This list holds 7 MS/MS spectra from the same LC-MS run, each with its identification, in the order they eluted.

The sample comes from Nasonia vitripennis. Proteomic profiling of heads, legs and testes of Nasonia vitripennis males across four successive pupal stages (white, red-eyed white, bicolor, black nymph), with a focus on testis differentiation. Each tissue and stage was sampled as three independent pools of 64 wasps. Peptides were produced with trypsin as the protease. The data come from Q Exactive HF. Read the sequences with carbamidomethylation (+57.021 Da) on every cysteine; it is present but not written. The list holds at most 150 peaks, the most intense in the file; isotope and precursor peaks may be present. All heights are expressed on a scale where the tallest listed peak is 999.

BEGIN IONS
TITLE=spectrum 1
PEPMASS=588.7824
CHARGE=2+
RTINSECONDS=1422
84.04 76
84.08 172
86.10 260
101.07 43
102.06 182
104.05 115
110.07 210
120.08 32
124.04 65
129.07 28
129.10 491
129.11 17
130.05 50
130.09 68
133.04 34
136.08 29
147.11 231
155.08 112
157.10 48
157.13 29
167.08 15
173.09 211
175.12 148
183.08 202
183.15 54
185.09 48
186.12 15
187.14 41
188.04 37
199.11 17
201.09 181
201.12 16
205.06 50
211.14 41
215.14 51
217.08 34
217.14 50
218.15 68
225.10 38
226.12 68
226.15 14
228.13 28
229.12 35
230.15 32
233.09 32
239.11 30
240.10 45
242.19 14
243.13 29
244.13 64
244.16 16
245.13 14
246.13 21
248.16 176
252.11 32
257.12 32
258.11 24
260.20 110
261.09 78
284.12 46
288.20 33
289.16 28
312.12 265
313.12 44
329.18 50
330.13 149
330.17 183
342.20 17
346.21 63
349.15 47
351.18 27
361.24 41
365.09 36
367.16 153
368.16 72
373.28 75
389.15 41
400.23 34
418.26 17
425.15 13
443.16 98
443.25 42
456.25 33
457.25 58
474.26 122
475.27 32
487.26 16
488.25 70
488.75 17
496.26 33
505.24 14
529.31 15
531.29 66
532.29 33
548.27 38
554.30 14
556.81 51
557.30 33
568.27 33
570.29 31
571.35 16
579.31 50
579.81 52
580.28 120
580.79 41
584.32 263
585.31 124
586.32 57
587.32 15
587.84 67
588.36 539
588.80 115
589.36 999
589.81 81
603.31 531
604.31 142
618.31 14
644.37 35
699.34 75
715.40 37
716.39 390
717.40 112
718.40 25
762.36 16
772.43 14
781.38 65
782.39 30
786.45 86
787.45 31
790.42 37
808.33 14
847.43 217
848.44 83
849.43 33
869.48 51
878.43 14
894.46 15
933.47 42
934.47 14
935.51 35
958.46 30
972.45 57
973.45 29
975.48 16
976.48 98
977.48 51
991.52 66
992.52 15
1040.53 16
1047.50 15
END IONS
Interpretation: EAEMIEQQAK
Conf.: 0.99
Error: +0.9 ppm
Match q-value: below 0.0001
Neutral mass: 1175.550 Da
What each peak is: 147.11 y1, 218.15 y2, 346.21 y3, 474.26 y4, 603.31 y5, 716.39 y6, 847.43 y7, 976.48 y8, 201.09 b2, 330.13 b3, 129.10 y1-H2O, 130.09 y1-NH3, 201.12 y2-NH3, 329.18 y3-NH3, 456.25 y4-H2O, 958.46 y8-H2O, 183.08 b2-H2O, 312.12 b3-H2O, 443.16 b4-H2O, 102.06 a1, 173.09 a2, 215.14 int. IE-CO, 217.14 int. MI-CO, 233.09 int. EM-CO, 243.13 int. IE, 245.13 int. MI, 257.12 int. QQ, 261.09 int. EM, 84.04 immonium E-H2O, 84.08 immonium K-NH3, 86.10 immonium L/I, 101.07 immonium Q, 104.05 immonium M, 313.12 b3-H2O 13C, 475.27 y4 13C, 604.31 y5 13C, 717.40 y6 13C, 718.40 y6 13C2, 848.44 y7 13C, 977.48 y8 13C

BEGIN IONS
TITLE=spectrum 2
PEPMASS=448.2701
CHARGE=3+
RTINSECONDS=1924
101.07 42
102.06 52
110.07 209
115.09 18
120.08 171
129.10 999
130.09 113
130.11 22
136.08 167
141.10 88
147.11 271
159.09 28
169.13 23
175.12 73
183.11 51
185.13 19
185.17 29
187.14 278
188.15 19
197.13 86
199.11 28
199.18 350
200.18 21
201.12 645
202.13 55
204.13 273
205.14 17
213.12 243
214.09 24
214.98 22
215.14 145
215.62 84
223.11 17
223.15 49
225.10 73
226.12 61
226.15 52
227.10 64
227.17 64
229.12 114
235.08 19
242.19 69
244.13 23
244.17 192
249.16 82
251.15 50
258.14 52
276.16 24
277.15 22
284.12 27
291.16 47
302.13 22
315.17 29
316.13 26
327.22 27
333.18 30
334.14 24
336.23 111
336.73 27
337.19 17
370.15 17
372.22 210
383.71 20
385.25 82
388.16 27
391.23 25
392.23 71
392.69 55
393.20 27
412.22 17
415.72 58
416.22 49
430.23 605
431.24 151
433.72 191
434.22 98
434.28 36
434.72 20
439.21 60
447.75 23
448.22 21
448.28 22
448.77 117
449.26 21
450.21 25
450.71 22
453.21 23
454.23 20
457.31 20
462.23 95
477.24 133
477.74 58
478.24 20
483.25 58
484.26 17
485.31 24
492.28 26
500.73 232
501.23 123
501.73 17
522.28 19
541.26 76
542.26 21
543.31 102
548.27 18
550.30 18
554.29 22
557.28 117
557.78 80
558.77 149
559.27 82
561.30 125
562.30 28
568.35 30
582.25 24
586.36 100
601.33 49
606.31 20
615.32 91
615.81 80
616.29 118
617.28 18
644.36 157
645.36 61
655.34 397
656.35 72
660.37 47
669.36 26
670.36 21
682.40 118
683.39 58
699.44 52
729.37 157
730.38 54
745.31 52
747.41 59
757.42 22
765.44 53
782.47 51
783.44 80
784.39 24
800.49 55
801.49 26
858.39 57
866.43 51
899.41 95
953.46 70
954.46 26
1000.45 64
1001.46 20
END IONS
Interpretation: KKDITLTLPEGK
Conf.: 0.99
Error: +1.3 ppm
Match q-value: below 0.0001
Neutral mass: 1341.788 Da
What each peak is: 147.11 y1, 204.13 y2, 333.18 y3, 430.23 y4, 215.62 y4²⁺, 543.31 y5, 644.36 y6, 129.10 b2²⁺, 372.22 b3, 485.31 b4, 586.36 b5, 699.44 b6, 800.49 b7, 130.09 y1-NH3, 315.17 y3-H2O, 412.22 y4-H2O, 568.35 b5-H2O, 782.47 b7-H2O, 457.31 a4, 284.12 int. PEG, 102.06 immonium E, 205.14 y2 13C, 431.24 y4 13C, 645.36 y6 13C, 801.49 b7 13C

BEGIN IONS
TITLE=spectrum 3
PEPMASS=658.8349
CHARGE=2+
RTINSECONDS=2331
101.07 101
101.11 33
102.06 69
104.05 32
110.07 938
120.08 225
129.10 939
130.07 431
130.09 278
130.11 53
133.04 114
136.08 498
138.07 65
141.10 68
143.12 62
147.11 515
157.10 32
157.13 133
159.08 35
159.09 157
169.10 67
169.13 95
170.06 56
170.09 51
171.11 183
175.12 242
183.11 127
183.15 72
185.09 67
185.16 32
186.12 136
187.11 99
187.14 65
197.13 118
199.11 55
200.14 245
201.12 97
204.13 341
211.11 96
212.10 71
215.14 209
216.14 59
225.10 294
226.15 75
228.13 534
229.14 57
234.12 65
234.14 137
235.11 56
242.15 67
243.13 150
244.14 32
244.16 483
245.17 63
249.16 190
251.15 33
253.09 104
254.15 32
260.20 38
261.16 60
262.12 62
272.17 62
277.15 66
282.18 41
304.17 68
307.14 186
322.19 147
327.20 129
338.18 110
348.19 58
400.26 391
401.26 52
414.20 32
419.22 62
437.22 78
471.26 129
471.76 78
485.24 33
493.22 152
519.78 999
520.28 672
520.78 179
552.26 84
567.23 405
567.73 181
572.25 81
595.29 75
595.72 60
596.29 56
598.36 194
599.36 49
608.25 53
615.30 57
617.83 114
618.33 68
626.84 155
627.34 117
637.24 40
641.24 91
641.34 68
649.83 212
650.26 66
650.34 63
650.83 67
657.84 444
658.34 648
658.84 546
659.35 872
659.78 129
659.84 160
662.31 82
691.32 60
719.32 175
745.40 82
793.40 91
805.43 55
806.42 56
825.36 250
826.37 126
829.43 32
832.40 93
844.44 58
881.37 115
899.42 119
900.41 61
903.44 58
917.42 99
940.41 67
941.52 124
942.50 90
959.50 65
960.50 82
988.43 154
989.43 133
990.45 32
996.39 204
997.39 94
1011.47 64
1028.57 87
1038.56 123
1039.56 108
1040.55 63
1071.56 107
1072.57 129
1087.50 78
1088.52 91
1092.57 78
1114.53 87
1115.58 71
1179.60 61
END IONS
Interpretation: HSSM[Oxidation]LFPTPVGK
Conf.: 0.99
Error: -3.2 ppm
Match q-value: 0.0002
Protein match: Lysosome-associated membrane glycoprotein 2-like luminal domain-containing protein (A0A7M7Q926)
Neutral mass: 1315.655 Da
What each peak is: 147.11 y1, 204.13 y2, 400.26 y4, 598.36 y6, 1092.57 y10, 1179.60 y11, 225.10 b2, 572.25 b5, 719.32 b6, 917.42 b8, 129.10 y1-H2O, 130.09 y1-NH3, 186.12 y2-H2O, 187.11 y2-NH3, 1028.57 y10-CH4SO, 899.42 b8-H2O, 691.32 a6, 626.84 precursor-CH4SO²⁺, 649.83 precursor-H2O²⁺, 658.84 precursor²⁺, 254.15 int. PVG, 101.11 immonium K, 104.05 immonium M, 110.07 immonium H, 120.08 immonium F, 130.11 y1-H2O 13C, 401.26 y4 13C, 599.36 y6 13C, 627.34 precursor-CH4SO²⁺ 13C, 900.41 b8-H2O 13C
Probably co-isolated: ALHDCIDWCK (2+), giving 307.14 y2, 322.19 b3, 437.22 b4, 493.22 y3, 608.25 y4, 881.37 y6, 996.39 y7

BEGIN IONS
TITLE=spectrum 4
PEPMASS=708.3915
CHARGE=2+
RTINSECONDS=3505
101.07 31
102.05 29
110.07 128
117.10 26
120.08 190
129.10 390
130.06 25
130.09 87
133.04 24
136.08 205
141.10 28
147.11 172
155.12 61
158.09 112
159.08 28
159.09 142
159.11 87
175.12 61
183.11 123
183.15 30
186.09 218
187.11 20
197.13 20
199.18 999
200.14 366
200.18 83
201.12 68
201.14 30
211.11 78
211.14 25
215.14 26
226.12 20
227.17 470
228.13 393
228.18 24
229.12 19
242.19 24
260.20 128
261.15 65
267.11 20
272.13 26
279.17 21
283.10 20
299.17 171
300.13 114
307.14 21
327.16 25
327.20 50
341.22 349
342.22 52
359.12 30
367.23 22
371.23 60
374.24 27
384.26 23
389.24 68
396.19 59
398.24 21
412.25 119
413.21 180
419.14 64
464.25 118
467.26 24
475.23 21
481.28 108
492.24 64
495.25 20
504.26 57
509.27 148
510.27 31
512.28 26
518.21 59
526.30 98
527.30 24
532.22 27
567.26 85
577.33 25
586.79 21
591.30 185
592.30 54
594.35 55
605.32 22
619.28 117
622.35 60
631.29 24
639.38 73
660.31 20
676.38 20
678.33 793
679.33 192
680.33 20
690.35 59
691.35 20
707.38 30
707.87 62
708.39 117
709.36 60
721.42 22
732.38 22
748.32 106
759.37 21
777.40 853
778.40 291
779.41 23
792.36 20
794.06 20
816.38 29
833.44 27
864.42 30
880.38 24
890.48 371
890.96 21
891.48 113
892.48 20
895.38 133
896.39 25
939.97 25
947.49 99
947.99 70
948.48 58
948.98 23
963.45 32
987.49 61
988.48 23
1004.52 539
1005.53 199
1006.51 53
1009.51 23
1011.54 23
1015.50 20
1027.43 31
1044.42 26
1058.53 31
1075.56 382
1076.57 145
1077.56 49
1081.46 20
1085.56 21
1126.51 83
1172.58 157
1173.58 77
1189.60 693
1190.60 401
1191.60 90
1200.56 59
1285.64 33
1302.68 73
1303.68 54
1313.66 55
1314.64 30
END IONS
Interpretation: ILNANLVSSDELK
Conf.: 0.99
Error: +1.2 ppm
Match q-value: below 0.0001
Neutral mass: 1414.768 Da
What each peak is: 147.11 y1, 260.20 y2, 389.24 y3, 504.26 y4, 591.30 y5, 678.33 y6, 777.40 y7, 890.48 y8, 1004.52 y9, 1075.56 y10, 1189.60 y11, 1302.68 y12, 227.17 b2, 341.22 b3, 412.25 b4, 526.30 b5, 639.38 b6, 129.10 y1-H2O, 130.09 y1-NH3, 242.19 y2-H2O, 371.23 y3-H2O, 660.31 y6-H2O, 987.49 y9-NH3, 1058.53 y10-NH3, 1172.58 y11-NH3, 586.79 y11-NH3²⁺, 509.27 b5-NH3, 622.35 b6-NH3, 721.42 b7-NH3, 199.18 a2, 384.26 a4, 708.39 precursor²⁺, 158.09 int. NA-CO, 159.11 int. VS-CO, 186.09 int. NA, 187.11 int. VS, 200.14 int. LN-CO, 228.13 int. LN, 299.17 int. LNA, 300.13 int. NAN, 327.20 int. NLV, 398.24 int. ANLV, 413.21 int. LNAN, 419.14 int. SSDE, 102.05 immonium E, 200.18 a2 13C, 201.14 int. LN-CO 13C, 228.18 b2 13C, 342.22 b3 13C, 510.27 b5-NH3 13C, 592.30 y5 13C, 679.33 y6 13C, 778.40 y7 13C, 891.48 y8 13C, 1005.53 y9 13C, 1076.57 y10 13C, 1173.58 y11-NH3 13C, 1190.60 y11 13C, 1191.60 y11 13C2, 1303.68 y12 13C

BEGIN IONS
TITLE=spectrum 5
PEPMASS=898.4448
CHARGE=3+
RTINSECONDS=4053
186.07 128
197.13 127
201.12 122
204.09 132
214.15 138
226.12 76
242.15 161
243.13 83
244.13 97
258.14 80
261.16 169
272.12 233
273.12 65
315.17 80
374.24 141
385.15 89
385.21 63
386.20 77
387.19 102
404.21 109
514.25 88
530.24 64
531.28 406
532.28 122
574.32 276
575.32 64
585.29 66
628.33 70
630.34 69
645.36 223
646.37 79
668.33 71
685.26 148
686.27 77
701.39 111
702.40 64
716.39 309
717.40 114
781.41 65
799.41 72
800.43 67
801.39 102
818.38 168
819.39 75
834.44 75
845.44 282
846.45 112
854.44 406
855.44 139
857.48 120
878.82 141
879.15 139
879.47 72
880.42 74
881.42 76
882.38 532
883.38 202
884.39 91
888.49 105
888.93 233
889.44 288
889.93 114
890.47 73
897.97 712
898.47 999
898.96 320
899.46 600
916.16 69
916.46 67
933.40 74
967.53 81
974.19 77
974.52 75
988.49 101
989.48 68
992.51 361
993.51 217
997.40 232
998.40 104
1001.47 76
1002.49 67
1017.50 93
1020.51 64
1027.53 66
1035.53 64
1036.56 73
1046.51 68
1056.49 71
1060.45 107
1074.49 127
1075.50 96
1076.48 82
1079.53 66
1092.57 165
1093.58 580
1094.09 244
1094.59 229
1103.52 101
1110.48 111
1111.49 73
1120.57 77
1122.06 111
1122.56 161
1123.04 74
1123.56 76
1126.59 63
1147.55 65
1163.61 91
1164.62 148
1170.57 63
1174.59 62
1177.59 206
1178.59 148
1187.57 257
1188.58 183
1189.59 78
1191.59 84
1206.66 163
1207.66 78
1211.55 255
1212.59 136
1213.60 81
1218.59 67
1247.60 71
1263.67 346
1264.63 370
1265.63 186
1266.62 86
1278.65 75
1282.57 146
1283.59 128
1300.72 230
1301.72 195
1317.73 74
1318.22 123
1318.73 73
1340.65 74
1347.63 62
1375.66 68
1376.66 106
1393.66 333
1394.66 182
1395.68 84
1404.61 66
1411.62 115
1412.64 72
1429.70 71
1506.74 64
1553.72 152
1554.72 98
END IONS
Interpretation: IKDMNAQADSLIESGQFEAAGIQEK
Conf.: 0.99
Error: +4.1 ppm
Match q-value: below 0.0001
Neutral mass: 2692.313 Da
What each peak is: 404.21 y3, 574.32 y5, 645.36 y6, 716.39 y7, 845.44 y8, 992.51 y9, 1120.57 y10, 1177.59 y11, 1264.63 y12, 1393.66 y13, 1506.74 y14, 1046.51 y20²⁺, 801.39 b7, 1074.49 b10, 1187.57 b11, 1429.70 b13, 989.48 b18²⁺, 258.14 y2-H2O, 386.20 y3-H2O, 387.19 y3-NH3, 628.33 y6-NH3, 1247.60 y12-NH3, 1375.66 y13-H2O, 1056.49 b10-H2O, 585.29 b11-H2O²⁺, 242.15 int. AGI, 272.12 int. EAA, 575.32 y5 13C, 646.37 y6 13C, 717.40 y7 13C, 846.45 y8 13C, 993.51 y9 13C, 1075.50 b10 13C, 1178.59 y11 13C, 1188.58 b11 13C, 1189.59 b11 13C2, 1265.63 y12 13C, 1266.62 y12 13C2, 1376.66 y13-H2O 13C, 1394.66 y13 13C

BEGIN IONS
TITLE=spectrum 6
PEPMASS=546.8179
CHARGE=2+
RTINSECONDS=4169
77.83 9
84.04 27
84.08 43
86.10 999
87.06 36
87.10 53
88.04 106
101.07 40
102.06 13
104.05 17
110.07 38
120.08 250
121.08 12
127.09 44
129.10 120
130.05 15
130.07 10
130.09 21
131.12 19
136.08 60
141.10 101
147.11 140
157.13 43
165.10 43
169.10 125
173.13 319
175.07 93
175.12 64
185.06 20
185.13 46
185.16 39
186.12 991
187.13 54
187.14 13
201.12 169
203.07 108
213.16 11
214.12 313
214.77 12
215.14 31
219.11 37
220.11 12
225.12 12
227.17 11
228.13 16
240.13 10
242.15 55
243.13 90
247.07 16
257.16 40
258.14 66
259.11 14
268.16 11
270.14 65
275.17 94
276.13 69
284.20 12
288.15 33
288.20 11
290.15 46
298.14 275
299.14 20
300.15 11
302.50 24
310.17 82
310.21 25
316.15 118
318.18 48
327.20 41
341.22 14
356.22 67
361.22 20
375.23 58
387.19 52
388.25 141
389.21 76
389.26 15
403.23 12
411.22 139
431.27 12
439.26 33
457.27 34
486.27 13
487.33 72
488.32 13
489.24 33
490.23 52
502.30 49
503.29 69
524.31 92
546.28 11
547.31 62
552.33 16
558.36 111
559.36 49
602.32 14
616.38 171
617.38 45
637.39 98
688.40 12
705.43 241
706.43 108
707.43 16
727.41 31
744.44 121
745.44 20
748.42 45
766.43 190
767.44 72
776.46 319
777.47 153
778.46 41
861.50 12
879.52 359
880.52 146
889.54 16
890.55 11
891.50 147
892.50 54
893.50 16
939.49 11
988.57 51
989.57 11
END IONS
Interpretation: NVIEILTYK
Conf.: 0.99
Error: -1.3 ppm
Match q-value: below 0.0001
Protein match: Apolipophorins (100120378, A0A7M7G5E8)
Neutral mass: 1091.621 Da
What each peak is: 147.11 y1, 310.17 y2, 411.22 y3, 524.31 y4, 637.39 y5, 766.43 y6, 879.52 y7, 214.12 b2, 327.20 b3, 129.10 y1-H2O, 130.09 y1-NH3, 748.42 y6-H2O, 861.50 y7-H2O, 87.06 a1, 186.12 a2, 185.16 int. VI-CO, 187.14 int. LT-CO, 213.16 int. VI, 215.14 int. LT, 225.12 int. IE-H2O, 227.17 int. IL, 243.13 int. IE, 356.22 int. IEI, 457.27 int. EILT, 84.04 immonium E-H2O, 84.08 immonium K-NH3, 86.10 immonium L/I, 102.06 immonium E, 136.08 immonium Y, 87.10 immonium L/I 13C, 187.13 a2 13C, 767.44 y6 13C, 880.52 y7 13C
Probably co-isolated: DSIAFAVLQK (2+), giving 203.07 b2, 275.17 y2, 316.15 b3, 387.19 b4, 388.25 y3, 487.33 y4, 558.36 y5, 705.43 y6, 776.46 y7

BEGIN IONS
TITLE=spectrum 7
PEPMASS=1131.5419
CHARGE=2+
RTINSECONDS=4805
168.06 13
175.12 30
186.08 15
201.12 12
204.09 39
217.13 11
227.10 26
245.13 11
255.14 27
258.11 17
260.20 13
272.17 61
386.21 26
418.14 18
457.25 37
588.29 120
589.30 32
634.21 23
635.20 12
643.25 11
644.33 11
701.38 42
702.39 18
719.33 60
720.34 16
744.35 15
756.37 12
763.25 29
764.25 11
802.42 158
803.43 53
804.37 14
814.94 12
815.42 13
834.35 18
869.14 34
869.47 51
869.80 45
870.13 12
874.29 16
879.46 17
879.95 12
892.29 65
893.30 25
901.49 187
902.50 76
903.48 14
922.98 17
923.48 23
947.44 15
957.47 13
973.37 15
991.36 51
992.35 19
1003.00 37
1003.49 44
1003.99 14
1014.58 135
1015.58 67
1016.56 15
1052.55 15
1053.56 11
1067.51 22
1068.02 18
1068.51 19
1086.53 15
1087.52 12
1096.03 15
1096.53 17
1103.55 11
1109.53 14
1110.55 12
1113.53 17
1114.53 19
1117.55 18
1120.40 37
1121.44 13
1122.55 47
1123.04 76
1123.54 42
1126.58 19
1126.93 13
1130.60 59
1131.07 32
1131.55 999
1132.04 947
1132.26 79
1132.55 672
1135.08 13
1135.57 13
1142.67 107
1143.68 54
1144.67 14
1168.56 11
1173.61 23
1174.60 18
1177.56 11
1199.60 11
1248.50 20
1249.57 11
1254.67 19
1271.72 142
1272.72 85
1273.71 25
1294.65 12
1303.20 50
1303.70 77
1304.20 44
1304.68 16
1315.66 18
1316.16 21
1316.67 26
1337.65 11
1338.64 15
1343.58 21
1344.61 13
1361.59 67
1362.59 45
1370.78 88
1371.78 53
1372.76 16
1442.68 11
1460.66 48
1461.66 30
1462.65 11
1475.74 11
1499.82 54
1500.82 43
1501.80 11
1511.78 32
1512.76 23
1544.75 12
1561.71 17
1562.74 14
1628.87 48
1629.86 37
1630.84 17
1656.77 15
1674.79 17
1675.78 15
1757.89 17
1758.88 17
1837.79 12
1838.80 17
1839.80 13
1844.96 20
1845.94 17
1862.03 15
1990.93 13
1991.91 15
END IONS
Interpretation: AGECSEEEVEKIVTIMANPR
Conf.: 0.99
Error: +1.1 ppm
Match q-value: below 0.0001
Neutral mass: 2261.069 Da
What each peak is: 175.12 y1, 272.17 y2, 386.21 y3, 457.25 y4, 588.29 y5, 701.38 y6, 802.42 y7, 901.49 y8, 1014.58 y9, 1142.67 y10, 1271.72 y11, 1370.78 y12, 1499.82 y13, 1628.87 y14, 814.94 y14²⁺, 1757.89 y15, 879.46 y15²⁺, 1844.96 y16, 922.98 y16²⁺, 1003.00 y17²⁺, 1067.51 y18²⁺, 1096.03 y19²⁺, 258.11 b3, 418.14 b4, 634.21 b6, 763.25 b7, 892.29 b8, 991.36 b9, 1120.40 b10, 1248.50 b11, 1361.59 b12, 1460.66 b13, 1561.71 b14, 1674.79 b15, 1990.93 b18, 255.14 y2-NH3, 1254.67 y11-NH3, 1087.52 y19-NH3²⁺, 874.29 b8-H2O, 973.37 b9-H2O, 1343.58 b12-H2O, 1656.77 b15-H2O, 1122.55 precursor-H2O²⁺, 1123.04 precursor-NH3²⁺, 1131.55 precursor²⁺, 201.12 int. VT, 589.30 y5 13C, 702.39 y6 13C, 764.25 b7 13C, 803.43 y7 13C, 893.30 b8 13C, 902.50 y8 13C, 923.48 y16²⁺ 13C, 1003.49 y17²⁺ 13C, 1003.99 y17²⁺ 13C2, 1015.58 y9 13C, 1096.53 y19²⁺ 13C, 1123.54 precursor-NH3²⁺ 13C, 1143.68 y10 13C, 1272.72 y11 13C, 1273.71 y11 13C2, 1362.59 b12 13C, 1371.78 y12 13C, 1461.66 b13 13C, 1462.65 b13 13C2, 1500.82 y13 13C, 1758.88 y15 13C